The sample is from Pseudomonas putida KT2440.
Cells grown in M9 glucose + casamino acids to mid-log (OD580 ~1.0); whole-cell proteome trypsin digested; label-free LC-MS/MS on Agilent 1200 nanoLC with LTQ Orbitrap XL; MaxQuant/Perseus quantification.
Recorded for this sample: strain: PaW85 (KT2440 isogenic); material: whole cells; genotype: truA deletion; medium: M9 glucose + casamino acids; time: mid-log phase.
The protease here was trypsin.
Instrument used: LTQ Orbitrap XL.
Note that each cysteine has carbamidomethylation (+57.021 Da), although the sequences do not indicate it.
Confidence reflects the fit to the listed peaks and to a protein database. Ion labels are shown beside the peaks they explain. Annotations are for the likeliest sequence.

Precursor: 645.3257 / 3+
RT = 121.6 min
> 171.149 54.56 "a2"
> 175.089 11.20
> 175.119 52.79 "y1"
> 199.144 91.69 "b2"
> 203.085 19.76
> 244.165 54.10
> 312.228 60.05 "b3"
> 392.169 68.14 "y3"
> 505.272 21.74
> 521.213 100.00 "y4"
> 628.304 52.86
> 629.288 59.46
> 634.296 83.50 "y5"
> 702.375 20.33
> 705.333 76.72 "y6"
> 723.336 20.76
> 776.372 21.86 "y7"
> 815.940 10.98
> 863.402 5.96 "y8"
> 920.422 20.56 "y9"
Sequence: VVIIGATSGDTGSAAIEGCR
Confidence: very high
PTMs: only the fixed ones
Precursor mass error: -1.1 ppm
Share of listed intensity explained: 70%
Bonds covered: 10 of 19
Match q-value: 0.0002
Neutral mass: 1932.955 Da
Stretches of unproven order: I4-T11, G18-C19